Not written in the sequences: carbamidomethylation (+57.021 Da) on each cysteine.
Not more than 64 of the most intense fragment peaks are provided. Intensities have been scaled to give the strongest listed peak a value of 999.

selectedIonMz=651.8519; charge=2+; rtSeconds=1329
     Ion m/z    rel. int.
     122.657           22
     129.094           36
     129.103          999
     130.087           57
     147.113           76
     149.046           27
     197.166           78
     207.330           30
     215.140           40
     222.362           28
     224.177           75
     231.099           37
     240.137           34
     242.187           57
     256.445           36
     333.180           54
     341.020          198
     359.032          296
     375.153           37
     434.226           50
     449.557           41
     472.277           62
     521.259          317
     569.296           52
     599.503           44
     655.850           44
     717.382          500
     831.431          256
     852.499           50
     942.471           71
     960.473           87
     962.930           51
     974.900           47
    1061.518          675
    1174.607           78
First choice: KITENPVSTGEK - 99%
Elemental formula: C55H95N15O21
Theoretical neutral mass: 1301.6827 Da
Share of listed intensity explained: 77%
Taxon: Homo sapiens
Marked peaks:
mz,ion
129.103,y1-H2O
130.087,y1-NH3
147.113,y1
215.140,int IT
224.177,b2-H2O
231.099,int TE
242.187,b2
333.180,y3
375.153,int STGE
434.226,y4
472.277,b4
521.259,y5
569.296,b5-NH3
717.382,y7
831.431,y8
942.471,y9-H2O
960.473,y9
1061.518,y10
1174.607,y11

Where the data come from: The sample is from Homo sapiens. Precursors were fragmented using HCD.